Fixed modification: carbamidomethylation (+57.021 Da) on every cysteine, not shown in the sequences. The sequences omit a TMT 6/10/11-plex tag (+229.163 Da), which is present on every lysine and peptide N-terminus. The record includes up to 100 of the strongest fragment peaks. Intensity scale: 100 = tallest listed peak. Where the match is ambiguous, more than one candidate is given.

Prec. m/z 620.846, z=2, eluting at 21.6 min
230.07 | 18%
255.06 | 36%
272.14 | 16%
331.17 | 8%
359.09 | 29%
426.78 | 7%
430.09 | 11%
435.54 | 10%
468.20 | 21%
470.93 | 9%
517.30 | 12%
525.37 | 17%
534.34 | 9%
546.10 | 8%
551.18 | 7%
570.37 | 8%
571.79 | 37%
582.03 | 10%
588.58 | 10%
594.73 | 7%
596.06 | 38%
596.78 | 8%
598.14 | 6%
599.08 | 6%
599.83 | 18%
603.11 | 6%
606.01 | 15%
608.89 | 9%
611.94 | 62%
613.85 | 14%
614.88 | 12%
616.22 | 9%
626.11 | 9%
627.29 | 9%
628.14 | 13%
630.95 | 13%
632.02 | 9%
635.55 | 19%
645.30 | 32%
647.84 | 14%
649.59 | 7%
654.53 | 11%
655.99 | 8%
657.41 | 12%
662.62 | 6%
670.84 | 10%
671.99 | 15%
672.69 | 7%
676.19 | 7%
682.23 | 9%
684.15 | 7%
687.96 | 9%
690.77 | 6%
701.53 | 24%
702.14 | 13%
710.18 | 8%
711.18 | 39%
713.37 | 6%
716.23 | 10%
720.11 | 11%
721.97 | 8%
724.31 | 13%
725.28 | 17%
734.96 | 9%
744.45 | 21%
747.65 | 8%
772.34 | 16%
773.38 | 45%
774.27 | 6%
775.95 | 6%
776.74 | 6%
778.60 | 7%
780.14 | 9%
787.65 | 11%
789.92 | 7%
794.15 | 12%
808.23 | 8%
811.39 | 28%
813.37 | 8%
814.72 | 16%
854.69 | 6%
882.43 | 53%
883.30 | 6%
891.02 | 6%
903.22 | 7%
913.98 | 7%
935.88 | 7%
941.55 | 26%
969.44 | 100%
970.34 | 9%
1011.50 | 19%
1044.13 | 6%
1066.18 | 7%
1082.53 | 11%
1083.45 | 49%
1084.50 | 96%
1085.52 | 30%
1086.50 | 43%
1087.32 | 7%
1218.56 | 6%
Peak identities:
m/z 272.14: y2 +PR
m/z 468.20: y4 +PV
m/z 525.37: y5 +G
m/z 724.31: y7 +QA
m/z 811.39: y8 +S
m/z 882.43: y9 +A
m/z 359.09: b1 +Q[Deamidated]
m/z 430.09: b2 +A
m/z 517.30: b3 +S
m/z 645.30: b4 +Q
m/z 716.23: b5 +A
m/z 773.38: b6 +G
m/z 969.44: b8 +PV
m/z 255.06: y2-NH3
m/z 331.17: a1
m/z 611.94: prec-H2O++
m/z 774.27: b6 iso1
m/z 883.30: y9 iso1
m/z 970.34: b8 iso1
Proposed peptide: Q[Deamidated]ASQAGPVPR - 99%
PTMs: deamidation on Q1
Elemental formula: C50[13C]4H90N15[15N]O17
Calculated monoisotopic mass: 1239.6774 Da
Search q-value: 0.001
From protein: Synapsin-1 (SYN1, P17600)
Measured neutral mass: 1239.677 Da
Order not shown by the fragments: P7-V8, P9-R10

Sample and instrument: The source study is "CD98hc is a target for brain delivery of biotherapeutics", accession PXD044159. The sample was taken from Homo sapiens. The study engineers an Fc-based transport vehicle binding CD98hc (SLC3A2) to carry antibodies across the blood-brain barrier, and characterises its kinetics and biodistribution in knock-in mice and cynomolgus monkeys. These runs are TMT-multiplexed proteomics of isolated brain vessels (capillaries), likely used to profile membrane transporter targets such as CD98hc at the blood-brain barrier. The runs are two TMT sets, each split into 8 high-pH fractions. The sample was digested using trypsin. Fragmentation: CID; instrument: Orbitrap Fusion. Expect fragment mass errors of up to 0.5 m/z.